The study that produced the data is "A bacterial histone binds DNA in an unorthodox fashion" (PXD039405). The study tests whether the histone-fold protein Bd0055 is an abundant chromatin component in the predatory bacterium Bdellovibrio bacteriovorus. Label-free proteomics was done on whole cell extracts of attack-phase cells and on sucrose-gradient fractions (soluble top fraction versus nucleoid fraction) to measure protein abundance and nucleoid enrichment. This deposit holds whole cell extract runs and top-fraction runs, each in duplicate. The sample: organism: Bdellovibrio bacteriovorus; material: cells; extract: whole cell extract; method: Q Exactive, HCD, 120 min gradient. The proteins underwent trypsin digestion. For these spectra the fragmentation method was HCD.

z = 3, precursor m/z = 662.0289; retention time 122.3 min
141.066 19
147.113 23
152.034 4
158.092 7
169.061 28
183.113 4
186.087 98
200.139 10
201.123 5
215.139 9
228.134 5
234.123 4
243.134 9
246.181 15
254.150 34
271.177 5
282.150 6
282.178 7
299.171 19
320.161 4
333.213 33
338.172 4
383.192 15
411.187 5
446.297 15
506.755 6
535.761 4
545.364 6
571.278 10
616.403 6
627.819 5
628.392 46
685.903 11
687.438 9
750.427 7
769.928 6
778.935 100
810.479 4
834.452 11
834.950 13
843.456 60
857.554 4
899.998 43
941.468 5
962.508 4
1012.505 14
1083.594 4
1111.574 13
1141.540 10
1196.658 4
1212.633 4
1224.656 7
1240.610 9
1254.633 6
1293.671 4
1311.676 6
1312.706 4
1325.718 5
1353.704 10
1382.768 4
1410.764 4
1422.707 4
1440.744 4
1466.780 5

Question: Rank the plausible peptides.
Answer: ANLEGEDIREGLAAVISVK
Confidence: almost certain
Competing matches: none close

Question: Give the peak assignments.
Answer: 147.113 [y1+], 158.092 [a2+], 169.061 [b2-NH3+], 183.113 [IS-H2O internal], 186.087 [b2+], 200.139 [NL-CO internal], 201.123 [IS internal], 215.139 [y4-NH3++], 228.134 [NL internal], 243.134 [LE internal], 246.181 [y2+], 271.177 [a3+], 299.171 [b3+], 333.213 [y3+], 411.187 [b4-NH3+], 446.297 [y4+], 545.364 [y5+], 616.403 [y6+], 628.392 [y12++], 685.903 [y13++], 687.438 [y7+], 750.427 [y14++], 769.928 [y15-H2O++], 778.935 [y15++], 834.452 [y16-H2O++], 834.950 [y16-NH3++], 843.456 [y16++], 899.998 [y17++]

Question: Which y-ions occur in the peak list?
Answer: y1, y2, y3, y4, y5, y6, y7, y12, y13, y14, y15, y16 and y17.

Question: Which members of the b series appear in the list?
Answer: b2 and b3.

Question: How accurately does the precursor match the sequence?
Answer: Error in ppm: +0.6 (calculated m/z 662.0285).